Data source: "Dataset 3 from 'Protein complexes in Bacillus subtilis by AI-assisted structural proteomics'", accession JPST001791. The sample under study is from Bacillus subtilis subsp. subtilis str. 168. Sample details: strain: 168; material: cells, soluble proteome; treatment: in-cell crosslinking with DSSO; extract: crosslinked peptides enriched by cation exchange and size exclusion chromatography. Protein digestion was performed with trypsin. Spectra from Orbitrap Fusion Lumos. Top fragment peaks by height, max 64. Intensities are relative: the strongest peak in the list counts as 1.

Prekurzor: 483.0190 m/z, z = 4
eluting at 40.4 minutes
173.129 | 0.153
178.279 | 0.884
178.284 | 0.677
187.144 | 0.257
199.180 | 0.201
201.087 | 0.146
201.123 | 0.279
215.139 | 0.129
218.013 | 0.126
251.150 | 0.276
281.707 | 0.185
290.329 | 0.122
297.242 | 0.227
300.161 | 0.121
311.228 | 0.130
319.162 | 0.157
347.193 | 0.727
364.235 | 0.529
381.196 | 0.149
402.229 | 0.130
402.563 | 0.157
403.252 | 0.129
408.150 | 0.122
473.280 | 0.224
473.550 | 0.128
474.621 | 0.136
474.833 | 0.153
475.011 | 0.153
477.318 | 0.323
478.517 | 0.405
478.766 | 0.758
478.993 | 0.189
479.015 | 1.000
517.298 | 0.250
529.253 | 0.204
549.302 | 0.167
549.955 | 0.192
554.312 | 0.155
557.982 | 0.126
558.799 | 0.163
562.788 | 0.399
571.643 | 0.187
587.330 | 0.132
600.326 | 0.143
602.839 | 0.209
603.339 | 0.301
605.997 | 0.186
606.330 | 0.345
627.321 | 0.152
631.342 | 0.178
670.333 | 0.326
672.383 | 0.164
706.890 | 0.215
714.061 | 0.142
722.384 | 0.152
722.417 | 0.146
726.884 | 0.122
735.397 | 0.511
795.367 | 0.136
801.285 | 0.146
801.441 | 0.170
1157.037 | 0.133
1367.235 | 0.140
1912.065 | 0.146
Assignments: 347.19 is y3, 517.30 is y5, 631.34 is y6, 801.44 is y8, 562.79 is y11^2, 670.33 is y13^2, 606.00 is y17^3, 364.24 is b3, 477.32 is b4, 403.25 is b7^2, 600.33 is b11^2, 706.89 is b13^2, 735.40 is b14^2, 199.18 is a2, 478.52 is p-18^4, 478.77 is p-17^4, 479.02 is p-17^4 iso1, 606.33 is y17^3 iso1
Candidate sequences: {"ILHLLSQGEHAVNGIAEK": 0.99}
Modifications: none
Elemental formula: C85H141N25O26
Calculated mass: 1928.0480 Da
Protein's organism: Bacillus subtilis
Neutral mass: 1928.047 Da